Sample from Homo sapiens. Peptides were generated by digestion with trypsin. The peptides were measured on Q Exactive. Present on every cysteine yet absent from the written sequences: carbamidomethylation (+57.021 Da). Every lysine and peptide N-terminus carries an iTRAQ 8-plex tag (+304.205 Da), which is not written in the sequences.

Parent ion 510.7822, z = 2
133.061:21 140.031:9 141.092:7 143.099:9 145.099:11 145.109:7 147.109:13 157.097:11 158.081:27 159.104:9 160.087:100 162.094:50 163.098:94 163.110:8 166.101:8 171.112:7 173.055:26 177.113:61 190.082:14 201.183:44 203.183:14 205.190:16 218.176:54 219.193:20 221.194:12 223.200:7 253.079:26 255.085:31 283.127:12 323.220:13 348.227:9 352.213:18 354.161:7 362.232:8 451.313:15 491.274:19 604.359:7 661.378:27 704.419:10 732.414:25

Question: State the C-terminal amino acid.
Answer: Asparagine, written N.

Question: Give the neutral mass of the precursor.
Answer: It comes to 1019.550 Da, via (m/z − 1.00728) × 2.

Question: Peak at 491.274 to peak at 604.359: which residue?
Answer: The gap amounts to 113.085; the matching residue is leucine or isoleucine (L/I) at residue mass 113.084.

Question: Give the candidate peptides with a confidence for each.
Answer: GEIGAVGN
ID confidence: 99%

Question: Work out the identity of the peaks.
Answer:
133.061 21 y1
140.031 9 ?
141.092 7 ?
143.099 9 ?
145.099 11 ?
145.109 7 ?
147.109 13 ?
157.097 11 ?
158.081 27 ?
159.104 9 ?
160.087 100 ?
162.094 50 ?
163.098 94 ?
163.110 8 ?
166.101 8 ?
171.112 7 ?
173.055 26 y2-NH3
177.113 61 ?
190.082 14 y2
201.183 44 ?
203.183 14 ?
205.190 16 ?
218.176 54 ?
219.193 20 ?
221.194 12 ?
223.200 7 ?
253.079 26 ?
255.085 31 ?
283.127 12 ?
323.220 13 ?
348.227 9 ?
352.213 18 ?
354.161 7 ?
362.232 8 b1
451.313 15 ?
491.274 19 b2
604.359 7 b3
661.378 27 b4
704.419 10 a5
732.414 25 b5

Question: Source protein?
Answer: Collagen alpha-2(I) chain (COL1A2, P08123), residues 265 to 272.

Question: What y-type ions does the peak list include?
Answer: y1 and y2.